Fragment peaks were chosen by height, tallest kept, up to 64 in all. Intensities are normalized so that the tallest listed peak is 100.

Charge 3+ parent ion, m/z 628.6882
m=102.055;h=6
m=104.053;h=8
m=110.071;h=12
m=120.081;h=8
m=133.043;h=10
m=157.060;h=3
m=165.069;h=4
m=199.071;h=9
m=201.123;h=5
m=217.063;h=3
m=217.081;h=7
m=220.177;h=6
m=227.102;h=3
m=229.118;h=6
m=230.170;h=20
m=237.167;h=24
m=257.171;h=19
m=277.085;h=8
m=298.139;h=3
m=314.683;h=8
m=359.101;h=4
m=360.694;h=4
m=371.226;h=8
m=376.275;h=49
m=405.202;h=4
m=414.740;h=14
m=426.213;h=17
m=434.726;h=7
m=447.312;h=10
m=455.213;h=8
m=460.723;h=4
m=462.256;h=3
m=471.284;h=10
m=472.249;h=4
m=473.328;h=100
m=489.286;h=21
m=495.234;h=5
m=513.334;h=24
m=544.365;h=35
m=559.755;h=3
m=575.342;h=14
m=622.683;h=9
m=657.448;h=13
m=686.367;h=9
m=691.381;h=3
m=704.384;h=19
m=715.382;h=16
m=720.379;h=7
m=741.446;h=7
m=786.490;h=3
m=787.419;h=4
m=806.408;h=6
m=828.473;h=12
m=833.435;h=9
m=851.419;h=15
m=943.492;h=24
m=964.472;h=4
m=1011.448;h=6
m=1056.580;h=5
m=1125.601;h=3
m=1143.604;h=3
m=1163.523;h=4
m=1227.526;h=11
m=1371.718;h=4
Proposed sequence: (tmt)-STAPELDLSLDHK(tmt)
Assignment confidence: 0.99
Modified residues: a TMT 6/10/11-plex tag on the N-terminus and a TMT 6/10/11-plex tag on K13 | Formula: C77[13C]8H140N18[15N]2O27 | Error: +1.2 ppm | Share of listed intensity explained: 39% | Bonds covered: 9 of 12 | Protein: Adenosylhomocysteinase (ahcY, A0A6P1ZNC1) | Taxon: Oceanidesulfovibrio marinus | Stretches of unproven order: S1-A3, P4-E5
Peak identities:
m=102.055;h=6 Imm-E
m=104.053;h=8 unassigned
m=110.071;h=12 Imm-H
m=120.081;h=8 unassigned
m=133.043;h=10 unassigned
m=157.060;h=3 unassigned
m=165.069;h=4 unassigned
m=199.071;h=9 unassigned
m=201.123;h=5 unassigned
m=217.063;h=3 unassigned
m=217.081;h=7 unassigned
m=220.177;h=6 unassigned
m=227.102;h=3 unassigned
m=229.118;h=6 unassigned
m=230.170;h=20 intact tag
m=237.167;h=24 unassigned
m=257.171;h=19 y2++
m=277.085;h=8 unassigned
m=298.139;h=3 int APE
m=314.683;h=8 y3++
m=359.101;h=4 unassigned
m=360.694;h=4 unassigned
m=371.226;h=8 y4++
m=376.275;h=49 y1
m=405.202;h=4 unassigned
m=414.740;h=14 y5++
m=426.213;h=17 unassigned
m=434.726;h=7 unassigned
m=447.312;h=10 unassigned
m=455.213;h=8 int PELD
m=460.723;h=4 unassigned
m=462.256;h=3 unassigned
m=471.284;h=10 y6++
m=472.249;h=4 unassigned
m=473.328;h=100 unassigned
m=489.286;h=21 b3
m=495.234;h=5 unassigned
m=513.334;h=24 y2
m=544.365;h=35 unassigned
m=559.755;h=3 unassigned
m=575.342;h=14 unassigned
m=622.683;h=9 parent-H2O+++
m=657.448;h=13 unassigned
m=686.367;h=9 unassigned
m=691.381;h=3 unassigned
m=704.384;h=19 unassigned
m=715.382;h=16 b5
m=720.379;h=7 unassigned
m=741.446;h=7 y4
m=786.490;h=3 unassigned
m=787.419;h=4 unassigned
m=806.408;h=6 unassigned
m=828.473;h=12 b6
m=833.435;h=9 unassigned
m=851.419;h=15 unassigned
m=943.492;h=24 b7
m=964.472;h=4 unassigned
m=1011.448;h=6 unassigned
m=1056.580;h=5 b8
m=1125.601;h=3 b9-H2O
m=1143.604;h=3 b9
m=1163.523;h=4 unassigned
m=1227.526;h=11 unassigned
m=1371.718;h=4 b11
Looks chimeric with: (tmt)-TMLEM(ox)C(cam)SEIAPK(tmt)/3 at m/z 628.66, with b2 462.256, y2 473.328, y3 544.365, b3 575.342, y4 657.448, b4 704.384, y5 786.490, b5 851.419, b6 1011.448, b8 1227.526

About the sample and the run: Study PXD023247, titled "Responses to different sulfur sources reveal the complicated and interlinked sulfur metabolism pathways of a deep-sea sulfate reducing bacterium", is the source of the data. Sample origin: Oceanidesulfovibrio marinus. The sample: run type: fraction series; strain: CS1; material: cells. Digestion: trypsin. Instrument and fragmentation method: Q Exactive Plus, HCD.